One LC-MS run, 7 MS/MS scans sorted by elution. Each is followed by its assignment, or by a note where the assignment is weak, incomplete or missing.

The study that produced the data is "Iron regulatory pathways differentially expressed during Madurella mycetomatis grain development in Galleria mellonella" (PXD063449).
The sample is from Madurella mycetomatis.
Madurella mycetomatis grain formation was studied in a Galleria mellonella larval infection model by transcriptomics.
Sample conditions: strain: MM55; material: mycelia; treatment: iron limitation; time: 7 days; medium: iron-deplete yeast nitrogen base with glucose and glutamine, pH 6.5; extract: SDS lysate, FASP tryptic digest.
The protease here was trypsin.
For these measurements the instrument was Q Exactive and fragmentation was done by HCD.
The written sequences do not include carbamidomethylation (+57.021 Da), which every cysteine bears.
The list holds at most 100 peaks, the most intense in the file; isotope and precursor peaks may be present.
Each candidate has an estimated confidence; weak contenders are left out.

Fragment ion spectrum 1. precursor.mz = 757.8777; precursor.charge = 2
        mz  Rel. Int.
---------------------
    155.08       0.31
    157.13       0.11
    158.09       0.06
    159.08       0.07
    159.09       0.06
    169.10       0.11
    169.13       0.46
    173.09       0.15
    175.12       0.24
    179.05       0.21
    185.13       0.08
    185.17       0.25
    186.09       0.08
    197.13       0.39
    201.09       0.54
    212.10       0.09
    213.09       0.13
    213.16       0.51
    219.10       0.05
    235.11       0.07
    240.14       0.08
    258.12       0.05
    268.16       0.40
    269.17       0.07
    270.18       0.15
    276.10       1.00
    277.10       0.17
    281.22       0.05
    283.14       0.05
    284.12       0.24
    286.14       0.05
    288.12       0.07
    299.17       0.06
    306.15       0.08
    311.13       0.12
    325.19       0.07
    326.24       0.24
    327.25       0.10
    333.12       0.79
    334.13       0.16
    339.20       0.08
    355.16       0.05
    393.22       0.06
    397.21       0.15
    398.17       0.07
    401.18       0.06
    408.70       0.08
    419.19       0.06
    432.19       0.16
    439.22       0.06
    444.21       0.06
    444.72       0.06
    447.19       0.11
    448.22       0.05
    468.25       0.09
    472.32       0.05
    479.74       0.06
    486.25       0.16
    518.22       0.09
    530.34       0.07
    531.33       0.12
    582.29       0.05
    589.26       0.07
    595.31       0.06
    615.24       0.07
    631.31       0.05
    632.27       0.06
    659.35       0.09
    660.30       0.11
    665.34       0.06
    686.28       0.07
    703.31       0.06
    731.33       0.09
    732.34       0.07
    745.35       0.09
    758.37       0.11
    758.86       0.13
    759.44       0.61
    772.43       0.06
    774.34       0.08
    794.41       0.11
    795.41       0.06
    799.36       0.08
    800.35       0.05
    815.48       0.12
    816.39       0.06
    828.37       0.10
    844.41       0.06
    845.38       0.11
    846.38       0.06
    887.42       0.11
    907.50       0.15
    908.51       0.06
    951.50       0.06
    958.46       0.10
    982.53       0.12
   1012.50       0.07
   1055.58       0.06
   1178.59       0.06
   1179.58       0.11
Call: IANPDAYAAAAPVAEA
Posterior probability: 90%
Mass error: -0.3 ppm
Fragment annotation: 157.13 a2, 185.13 b2, 201.09 y2-H2O, 219.10 y2, 299.17 b3, 468.25 y5-H2O, 486.25 y5, 582.29 b6, 745.35 b7, 799.36 b8-NH3, 816.39 b8, 887.42 b9, 958.46 b10

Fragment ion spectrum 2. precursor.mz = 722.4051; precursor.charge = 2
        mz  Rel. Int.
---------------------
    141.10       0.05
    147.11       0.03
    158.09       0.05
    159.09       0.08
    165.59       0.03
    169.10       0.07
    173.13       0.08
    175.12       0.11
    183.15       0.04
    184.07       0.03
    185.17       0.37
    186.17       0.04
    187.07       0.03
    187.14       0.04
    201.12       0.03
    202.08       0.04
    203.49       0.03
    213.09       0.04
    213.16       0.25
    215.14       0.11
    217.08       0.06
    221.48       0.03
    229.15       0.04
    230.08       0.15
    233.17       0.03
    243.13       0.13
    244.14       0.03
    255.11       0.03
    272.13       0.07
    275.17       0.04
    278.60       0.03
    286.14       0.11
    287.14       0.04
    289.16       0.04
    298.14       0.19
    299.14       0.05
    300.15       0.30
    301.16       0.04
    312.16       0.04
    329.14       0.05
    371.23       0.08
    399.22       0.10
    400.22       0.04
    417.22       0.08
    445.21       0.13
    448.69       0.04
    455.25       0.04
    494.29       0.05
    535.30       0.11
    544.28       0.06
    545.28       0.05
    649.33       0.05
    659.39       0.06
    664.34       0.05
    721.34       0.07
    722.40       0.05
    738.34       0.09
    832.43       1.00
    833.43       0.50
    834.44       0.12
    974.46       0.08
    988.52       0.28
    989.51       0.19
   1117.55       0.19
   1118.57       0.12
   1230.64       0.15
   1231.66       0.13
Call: LVIEGVPAEFVNR selected as M+1
Posterior probability: 99%
Fragment annotation: 141.10 int(PA-CO), 158.09 y1-NH3, 169.10 int(PA), 175.12 y1, 185.17 a2, 186.17 a2+i, 187.07 int(EG), 213.16 b2, 215.14 int(IE-CO), 243.13 int(IE), 244.14 int(IE)+i, 272.13 y2-NH3, 286.14 int(EGV), 287.14 int(EGV)+i, 289.16 y2, 298.14 int(PAE), 299.14 int(PAE)+i, 300.15 int(IEG), 301.16 int(IEG)+i, 399.22 int(VIEG), 400.22 int(VIEG)+i, 445.21 int(PAEF), 494.29 b5-H2O, 535.30 y4, 664.34 y5, 832.43 y7, 833.43 y7+i, 834.44 y7+2i, 988.52 y9, 989.51 y9+i, 1117.55 y10, 1230.64 y11

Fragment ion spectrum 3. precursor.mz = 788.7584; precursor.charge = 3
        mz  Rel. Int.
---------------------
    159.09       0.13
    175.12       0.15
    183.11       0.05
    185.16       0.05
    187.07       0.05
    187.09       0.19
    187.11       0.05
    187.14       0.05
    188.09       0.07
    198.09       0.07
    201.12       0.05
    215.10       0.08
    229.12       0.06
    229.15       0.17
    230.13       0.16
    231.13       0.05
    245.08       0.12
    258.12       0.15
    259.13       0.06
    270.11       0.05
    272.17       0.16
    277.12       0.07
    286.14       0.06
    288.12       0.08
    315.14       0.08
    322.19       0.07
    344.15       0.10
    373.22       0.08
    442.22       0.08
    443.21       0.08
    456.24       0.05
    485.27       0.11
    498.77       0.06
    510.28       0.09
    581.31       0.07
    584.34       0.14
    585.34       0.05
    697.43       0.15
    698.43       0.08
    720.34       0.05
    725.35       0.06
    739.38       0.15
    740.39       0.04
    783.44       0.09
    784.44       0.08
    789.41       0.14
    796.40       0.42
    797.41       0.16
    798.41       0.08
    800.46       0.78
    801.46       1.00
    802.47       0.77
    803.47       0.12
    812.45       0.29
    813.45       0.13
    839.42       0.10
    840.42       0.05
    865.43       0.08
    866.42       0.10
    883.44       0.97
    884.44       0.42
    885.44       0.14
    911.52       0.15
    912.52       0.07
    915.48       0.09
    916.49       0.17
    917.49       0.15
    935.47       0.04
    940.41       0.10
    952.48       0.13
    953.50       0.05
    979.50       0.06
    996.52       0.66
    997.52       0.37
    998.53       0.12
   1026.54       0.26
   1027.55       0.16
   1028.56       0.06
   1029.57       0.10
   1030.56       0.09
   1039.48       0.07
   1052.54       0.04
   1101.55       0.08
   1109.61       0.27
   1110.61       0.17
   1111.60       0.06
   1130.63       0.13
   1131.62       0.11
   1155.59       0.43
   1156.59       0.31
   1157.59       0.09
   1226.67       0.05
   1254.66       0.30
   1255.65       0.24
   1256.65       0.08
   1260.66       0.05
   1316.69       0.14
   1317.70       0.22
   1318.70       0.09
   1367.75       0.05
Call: KAGLDVLDVDEVILSGGTAHTPR selected as M+1
Posterior probability: 99%
Fragment annotation: 175.12 y1, 183.11 b2-NH3, 187.11 int(DV-CO), 201.12 int(LS), 215.10 int(DV), 229.12 int(LD), 245.08 int(DE), 272.17 y2, 286.14 int(GLD), 344.15 int(VDE), 373.22 y3, 442.22 y9²⁺, 443.21 int(DVLD), 485.27 b5, 498.77 y10²⁺, 510.28 y4, 581.31 y5, 584.34 b6, 585.34 b6+i, 697.43 b7, 698.43 b7+i, 739.38 y7, 740.39 y7+i, 796.40 y8, 797.41 y8+i, 798.41 y8+2i, 812.45 b8, 865.43 y9-H2O, 866.42 y9-NH3, 883.44 y9, 884.44 y9+i, 885.44 y9+2i, 911.52 b9, 912.52 b9+i, 979.50 y10-NH3, 996.52 y10, 997.52 y10+i, 998.53 y10+2i, 1026.54 b10, 1027.55 b10+i, 1028.56 b10+2i, 1109.61 y11, 1110.61 y11+i, 1111.60 y11+2i, 1155.59 b11, 1156.59 b11+i, 1157.59 b11+2i, 1226.67 a12, 1254.66 b12, 1367.75 b13

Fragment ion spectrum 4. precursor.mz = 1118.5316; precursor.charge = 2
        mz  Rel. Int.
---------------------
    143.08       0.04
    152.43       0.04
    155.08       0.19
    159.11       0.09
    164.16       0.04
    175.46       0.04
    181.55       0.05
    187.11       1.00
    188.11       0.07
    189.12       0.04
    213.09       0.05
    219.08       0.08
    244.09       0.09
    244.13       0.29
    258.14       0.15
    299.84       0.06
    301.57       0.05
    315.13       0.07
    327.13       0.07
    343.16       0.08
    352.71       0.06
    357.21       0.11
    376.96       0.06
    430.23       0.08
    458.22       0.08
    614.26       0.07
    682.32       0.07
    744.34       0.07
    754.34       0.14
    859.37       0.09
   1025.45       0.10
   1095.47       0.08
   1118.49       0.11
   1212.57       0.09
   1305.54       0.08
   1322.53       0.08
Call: SVAAEPDNTGTSVSM[+15.9949]ADQVLGPA selected as M+3
Posterior probability: 60%
Fragment annotation: 143.08 int(AA), 155.08 int(GP), 159.11 a2, 187.11 b2, 188.11 b2+i, 213.09 int(PD), 219.08 int(M[+15.9949]A), 244.09 int(DQ), 244.13 y3, 258.14 b3, 315.13 int(ADQ), 327.13 int(PDN), 343.16 int(DQV), 357.21 y4, 430.23 a5, 458.22 b5, 1025.45 b11-H2O

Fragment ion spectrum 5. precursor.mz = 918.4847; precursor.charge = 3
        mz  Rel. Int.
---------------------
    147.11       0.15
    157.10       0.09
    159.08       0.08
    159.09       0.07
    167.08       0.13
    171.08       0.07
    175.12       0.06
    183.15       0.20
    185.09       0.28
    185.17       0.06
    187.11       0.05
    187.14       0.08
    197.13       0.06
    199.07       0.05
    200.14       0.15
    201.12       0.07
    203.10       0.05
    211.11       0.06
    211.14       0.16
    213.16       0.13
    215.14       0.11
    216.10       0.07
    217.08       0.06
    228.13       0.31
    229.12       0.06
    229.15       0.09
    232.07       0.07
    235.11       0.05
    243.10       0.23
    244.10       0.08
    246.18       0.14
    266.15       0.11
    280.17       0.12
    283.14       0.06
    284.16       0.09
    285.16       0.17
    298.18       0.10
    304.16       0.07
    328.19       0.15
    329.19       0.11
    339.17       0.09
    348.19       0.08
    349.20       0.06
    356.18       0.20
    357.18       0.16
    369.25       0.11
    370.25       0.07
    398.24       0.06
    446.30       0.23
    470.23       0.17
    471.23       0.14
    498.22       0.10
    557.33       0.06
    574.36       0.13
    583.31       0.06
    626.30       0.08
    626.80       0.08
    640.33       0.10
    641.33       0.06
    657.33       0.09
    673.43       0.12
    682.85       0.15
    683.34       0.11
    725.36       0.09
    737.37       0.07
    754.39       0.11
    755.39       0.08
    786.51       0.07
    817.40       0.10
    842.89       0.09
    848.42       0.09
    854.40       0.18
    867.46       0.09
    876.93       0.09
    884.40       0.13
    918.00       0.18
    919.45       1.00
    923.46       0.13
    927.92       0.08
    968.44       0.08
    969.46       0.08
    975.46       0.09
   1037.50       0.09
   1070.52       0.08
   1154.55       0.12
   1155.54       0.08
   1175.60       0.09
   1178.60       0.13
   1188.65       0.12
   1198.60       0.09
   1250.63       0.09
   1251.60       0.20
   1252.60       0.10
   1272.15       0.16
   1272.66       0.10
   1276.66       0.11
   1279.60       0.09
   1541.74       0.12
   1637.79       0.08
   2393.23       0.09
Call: LPSVNEARPPTSDLSADSELVQSLVK selected as M+1
Posterior probability: 99%
Fragment annotation: 147.11 y1, 183.15 a2, 211.14 b2, 215.14 y4-NH3²⁺, 229.15 y2-NH3, 246.18 y2, 266.15 int(PSV-H2O), 280.17 b3-H2O, 284.16 int(PSV), 298.18 b3, 446.30 y4, 471.23 int(NEAR), 557.33 y5-NH3, 574.36 y5, 640.33 b6, 641.33 b6+i, 673.43 y6, 682.85 b13²⁺, 683.34 b13²⁺+i, 786.51 y7, 867.46 b8, 975.46 b19-NH3²⁺, 1178.60 y22²⁺, 1188.65 y11

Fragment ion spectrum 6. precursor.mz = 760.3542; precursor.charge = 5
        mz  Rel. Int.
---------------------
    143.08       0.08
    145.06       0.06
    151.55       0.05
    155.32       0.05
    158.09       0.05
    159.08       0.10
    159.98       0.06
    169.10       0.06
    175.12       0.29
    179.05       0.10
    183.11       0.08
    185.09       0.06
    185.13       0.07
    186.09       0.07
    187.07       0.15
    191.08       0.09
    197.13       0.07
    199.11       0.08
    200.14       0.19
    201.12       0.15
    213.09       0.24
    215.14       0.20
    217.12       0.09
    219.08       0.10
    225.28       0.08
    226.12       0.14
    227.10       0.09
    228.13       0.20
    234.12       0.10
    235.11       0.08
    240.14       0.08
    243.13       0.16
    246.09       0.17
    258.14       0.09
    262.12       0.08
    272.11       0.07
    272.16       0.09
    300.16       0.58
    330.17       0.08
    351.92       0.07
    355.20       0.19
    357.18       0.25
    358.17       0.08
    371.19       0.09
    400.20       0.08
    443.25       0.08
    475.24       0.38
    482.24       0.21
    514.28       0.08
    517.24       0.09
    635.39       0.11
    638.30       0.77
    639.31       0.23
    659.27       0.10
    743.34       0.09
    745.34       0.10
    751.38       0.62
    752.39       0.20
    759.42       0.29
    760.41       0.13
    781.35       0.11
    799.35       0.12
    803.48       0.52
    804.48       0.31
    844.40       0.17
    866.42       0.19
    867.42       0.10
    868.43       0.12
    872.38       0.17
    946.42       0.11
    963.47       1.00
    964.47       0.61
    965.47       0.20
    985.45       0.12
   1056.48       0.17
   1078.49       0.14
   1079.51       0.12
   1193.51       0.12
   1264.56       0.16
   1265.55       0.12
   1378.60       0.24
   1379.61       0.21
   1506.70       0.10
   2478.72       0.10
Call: ASMNLELGSPEKAEEDFAAALDKNADDPDIYYHR selected as M+2
Posterior probability: 85%
Fragment annotation: 143.08 int(AA), 145.06 int(GS), 158.09 y1-NH3, 159.08 b2, 175.12 y1, 185.09 int(SP), 185.13 int(AL), 186.09 int(NA), 187.07 int(AD), 191.08 int(SM-CO), 199.11 int(PE-CO), 200.14 int(KA), 213.09 int(DP), 215.14 int(LE-CO), 219.08 int(SM), 227.10 int(PE), 228.13 int(NL), 240.14 int(EK-H2O), 243.13 int(LE), 246.09 int(MN), 258.14 int(EK), 262.12 a3, 272.11 b3-H2O, 300.16 int(ELG), 355.20 int(PEK), 357.18 int(NLE), 358.17 int(DKN), 371.19 int(AALD), 475.24 y3, 482.24 y7²⁺, 517.24 b5, 638.30 y4, 639.31 y4+i, 745.34 y12-NH3²⁺, 751.38 y5, 752.39 y5+i, 866.42 y6, 867.42 y6+i, 963.47 y7, 964.47 y7+i, 965.47 y7+2i, 1078.49 y8, 1079.51 b21-NH3²⁺, 1193.51 y9, 1264.56 y10, 1378.60 y11, 1379.61 y11+i, 1506.70 y12

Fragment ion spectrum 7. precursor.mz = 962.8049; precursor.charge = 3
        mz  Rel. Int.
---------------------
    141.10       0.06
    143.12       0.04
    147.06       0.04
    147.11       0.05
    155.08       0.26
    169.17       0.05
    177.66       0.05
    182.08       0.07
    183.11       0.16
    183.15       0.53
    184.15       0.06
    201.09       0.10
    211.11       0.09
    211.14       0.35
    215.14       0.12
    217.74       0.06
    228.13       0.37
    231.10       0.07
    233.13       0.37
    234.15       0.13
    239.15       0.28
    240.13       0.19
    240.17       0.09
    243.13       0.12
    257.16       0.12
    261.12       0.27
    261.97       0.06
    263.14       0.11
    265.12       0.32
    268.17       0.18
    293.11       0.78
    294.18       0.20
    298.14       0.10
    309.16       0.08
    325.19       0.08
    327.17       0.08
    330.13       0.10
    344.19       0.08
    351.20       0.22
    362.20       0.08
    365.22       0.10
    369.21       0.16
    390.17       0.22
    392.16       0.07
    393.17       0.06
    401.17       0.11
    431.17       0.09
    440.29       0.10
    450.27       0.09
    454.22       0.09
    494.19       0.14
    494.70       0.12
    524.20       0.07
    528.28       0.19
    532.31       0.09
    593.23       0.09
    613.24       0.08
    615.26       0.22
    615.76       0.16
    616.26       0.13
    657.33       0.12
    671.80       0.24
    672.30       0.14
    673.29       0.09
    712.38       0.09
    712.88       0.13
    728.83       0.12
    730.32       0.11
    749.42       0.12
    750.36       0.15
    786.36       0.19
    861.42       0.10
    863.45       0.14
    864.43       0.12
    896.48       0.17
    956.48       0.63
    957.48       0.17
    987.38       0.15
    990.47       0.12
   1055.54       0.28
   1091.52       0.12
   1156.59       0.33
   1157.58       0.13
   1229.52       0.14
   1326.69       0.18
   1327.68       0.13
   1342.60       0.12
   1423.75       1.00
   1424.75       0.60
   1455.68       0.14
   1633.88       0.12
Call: INPYMSNPCHIELILTEAEEAVQKS
Posterior probability: 90%
Mass error: -0.4 ppm
Fragment annotation: 211.11 b2-NH3, 228.13 b2, 234.15 y2, 325.19 b3, 344.19 y3-H2O, 362.20 y3, 532.31 y5, 728.83 b12²⁺, 861.42 y8, 896.48 y16-H2O²⁺, 990.47 y9, 1091.52 y10